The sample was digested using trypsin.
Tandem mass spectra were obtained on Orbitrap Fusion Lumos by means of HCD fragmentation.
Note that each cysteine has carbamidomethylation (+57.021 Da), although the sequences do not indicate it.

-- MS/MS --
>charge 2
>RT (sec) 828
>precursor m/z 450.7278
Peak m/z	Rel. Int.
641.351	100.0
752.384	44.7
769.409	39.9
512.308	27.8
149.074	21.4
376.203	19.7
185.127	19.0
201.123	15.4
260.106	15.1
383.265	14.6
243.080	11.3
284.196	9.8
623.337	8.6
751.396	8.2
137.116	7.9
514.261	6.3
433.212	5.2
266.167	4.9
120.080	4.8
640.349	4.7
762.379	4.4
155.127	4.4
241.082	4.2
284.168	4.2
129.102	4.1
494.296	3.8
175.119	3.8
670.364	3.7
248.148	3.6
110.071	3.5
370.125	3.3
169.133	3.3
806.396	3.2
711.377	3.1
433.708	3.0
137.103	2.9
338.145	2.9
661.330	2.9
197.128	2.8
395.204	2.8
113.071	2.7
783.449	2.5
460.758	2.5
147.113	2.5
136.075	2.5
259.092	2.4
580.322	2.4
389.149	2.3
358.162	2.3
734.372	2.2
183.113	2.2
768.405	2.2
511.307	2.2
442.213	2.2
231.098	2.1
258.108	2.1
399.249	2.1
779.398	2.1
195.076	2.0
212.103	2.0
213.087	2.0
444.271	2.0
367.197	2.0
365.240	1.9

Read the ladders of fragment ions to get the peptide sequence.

The precursor m/z of 450.7278 at charge 2+ translates to a neutral mass of 899.441 Da.

y ions, from the C-terminus, starting at water plus a proton (19.018):
y1 185.127: +166.109 = R(+10.01)
y2 284.196: +99.069 = V
y3 383.265: +99.069 = V
y4 512.308: +129.043 = E
y5 641.351: +129.043 = E
y6 769.409: +128.058 = Q
From the final y ion to the full peptide (MH+): 131.04 = M

b series, N-terminal residue first, counted from a proton (1.007):
b2 260.106: +259.099 = possibly C(+57.02) + V, or M + Q (order not shown)
b3 389.149: +129.043 = E

With a calculated mass of 899.441 Da, MQEEVVR(+10) is the matched peptide.

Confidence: 0.99
Annotated peaks:
y5 641.351
y6-NH3 752.384
y6 769.409
y4 512.308
y6-H2O++ 376.203
y1 185.127
b2 260.106
y3 383.265
b2-NH3 243.080
y2 284.196
y5-H2O 623.337
y6-H2O 751.396
int. EE-H2O 241.082
y4-H2O 494.296
int. EE 259.092
b3 389.149
int. EEV 358.162
precursor-NH3++ 442.213
int. EE-CO 231.098
int. QE 258.108